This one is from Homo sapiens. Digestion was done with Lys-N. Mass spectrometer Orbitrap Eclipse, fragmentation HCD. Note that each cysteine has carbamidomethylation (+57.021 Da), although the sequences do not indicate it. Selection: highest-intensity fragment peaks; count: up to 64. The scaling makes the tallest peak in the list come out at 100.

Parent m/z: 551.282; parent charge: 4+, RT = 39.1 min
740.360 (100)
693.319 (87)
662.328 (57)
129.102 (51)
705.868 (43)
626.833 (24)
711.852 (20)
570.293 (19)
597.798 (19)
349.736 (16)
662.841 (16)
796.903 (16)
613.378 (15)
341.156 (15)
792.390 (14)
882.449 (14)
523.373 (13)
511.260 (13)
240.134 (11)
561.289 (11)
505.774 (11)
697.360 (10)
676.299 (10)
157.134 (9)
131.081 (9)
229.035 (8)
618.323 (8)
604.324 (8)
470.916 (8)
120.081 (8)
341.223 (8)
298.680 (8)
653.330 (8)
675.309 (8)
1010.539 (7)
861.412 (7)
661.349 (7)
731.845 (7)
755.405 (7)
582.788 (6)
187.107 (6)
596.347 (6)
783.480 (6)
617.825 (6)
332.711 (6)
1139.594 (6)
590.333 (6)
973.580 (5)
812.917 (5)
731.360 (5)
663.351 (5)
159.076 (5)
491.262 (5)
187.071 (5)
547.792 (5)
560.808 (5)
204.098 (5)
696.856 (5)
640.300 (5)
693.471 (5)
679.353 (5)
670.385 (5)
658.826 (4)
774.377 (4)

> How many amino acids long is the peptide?
Peptide length = 20 residues.

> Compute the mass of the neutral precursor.
2201.099 Da [(m/z − 1.00728) × 4].

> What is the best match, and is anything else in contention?
- KFNTSDVSAIEKNKEGLHNA, 99%

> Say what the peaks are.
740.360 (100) ?
693.319 (87) b6
662.328 (57) ?
129.102 (51) ?
705.868 (43) y13^2
626.833 (24) y11^2
711.852 (20) ?
570.293 (19) y10^2
597.798 (19) ?
349.736 (16) ?
662.841 (16) ?
796.903 (16) ?
613.378 (15) ?
341.156 (15) y3
792.390 (14) b7
882.449 (14) y8
523.373 (13) ?
511.260 (13) y5
240.134 (11) ?
561.289 (11) y10-H2O^2
505.774 (11) y9^2
697.360 (10) y13-NH3^2
676.299 (10) b6-NH3
157.134 (9) ?
131.081 (9) internal SA-CO
229.035 (8) ?
618.323 (8) y11-NH3^2
604.324 (8) ?
470.916 (8) y13^3
120.081 (8) imm F
341.223 (8) ?
298.680 (8) ?
653.330 (8) ?
675.309 (8) b6-H2O
1010.539 (7) y9
861.412 (7) b8-H2O
661.349 (7) ?
731.845 (7) ?
755.405 (7) y14^2
582.788 (6) ?
187.107 (6) internal VS
596.347 (6) ?
783.480 (6) ?
617.825 (6) y11-H2O^2
332.711 (6) ?
1139.594 (6) y10
590.333 (6) ?
973.580 (5) ?
812.917 (5) y15^2
731.360 (5) ?
663.351 (5) ?
159.076 (5) internal SA
491.262 (5) b4
187.071 (5) y2-NH3
547.792 (5) ?
560.808 (5) ?
204.098 (5) y2
696.856 (5) y13-H2O^2
640.300 (5) y6
693.471 (5) ?
679.353 (5) ?
670.385 (5) ?
658.826 (4) ?
774.377 (4) b7-H2O

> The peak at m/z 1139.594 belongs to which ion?
m/z 1139.594, ion y10, the last 10 residues (EKNKEGLHNA), charge 1+.

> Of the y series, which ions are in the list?
y2, y3, y5, y6, y8, y9, y10, y11, y13, y14 and y15.